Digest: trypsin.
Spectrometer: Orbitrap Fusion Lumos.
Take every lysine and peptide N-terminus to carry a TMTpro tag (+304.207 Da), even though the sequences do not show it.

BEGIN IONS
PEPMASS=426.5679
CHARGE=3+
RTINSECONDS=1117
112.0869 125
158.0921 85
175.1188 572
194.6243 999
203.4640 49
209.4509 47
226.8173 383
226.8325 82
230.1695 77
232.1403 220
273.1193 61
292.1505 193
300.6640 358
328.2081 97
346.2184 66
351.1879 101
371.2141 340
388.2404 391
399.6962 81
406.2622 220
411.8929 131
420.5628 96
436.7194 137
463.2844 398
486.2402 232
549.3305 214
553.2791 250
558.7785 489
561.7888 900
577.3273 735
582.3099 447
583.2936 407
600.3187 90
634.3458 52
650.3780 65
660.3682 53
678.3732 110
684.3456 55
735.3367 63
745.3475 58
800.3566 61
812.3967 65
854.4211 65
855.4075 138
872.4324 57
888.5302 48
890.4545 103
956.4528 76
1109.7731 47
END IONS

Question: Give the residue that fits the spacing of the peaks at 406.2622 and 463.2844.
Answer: A residue mass of 57.0215, that of glycine (G), matches the observed gap of 57.0222.

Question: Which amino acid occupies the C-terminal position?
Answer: It is arginine (R).

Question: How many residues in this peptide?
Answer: 9 residues in total.

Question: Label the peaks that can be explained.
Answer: 112.09 [Imm-R-NH3]; 158.09 [y1-NH3]; 175.12 [y1]; 194.62 [y3(2+)]; 273.12 [internal GNT]; 292.15 [y5-NH3(2+)]; 300.66 [y5(2+)]; 351.19 [y6(2+)]; 371.21 [y3-NH3]; 388.24 [y3]; 399.70 [y7-NH3(2+)]; 406.26 [b1]; 420.56 [parent-H2O(3+)]; 436.72 [y8(2+)]; 463.28 [b2]; 486.24 [y4-NH3]; 549.33 [a3]; 577.33 [b3]; 582.31 [y5-H2O]; 583.29 [y5-NH3]; 600.32 [y5]; 650.38 [a4]; 660.37 [b4-H2O]; 678.37 [b4]; 684.35 [y6-NH3]; 854.42 [y8-H2O]; 855.41 [y8-NH3]; 872.43 [y8]; 890.45 [b6]

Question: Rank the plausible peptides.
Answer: TGNTPDGRR 99%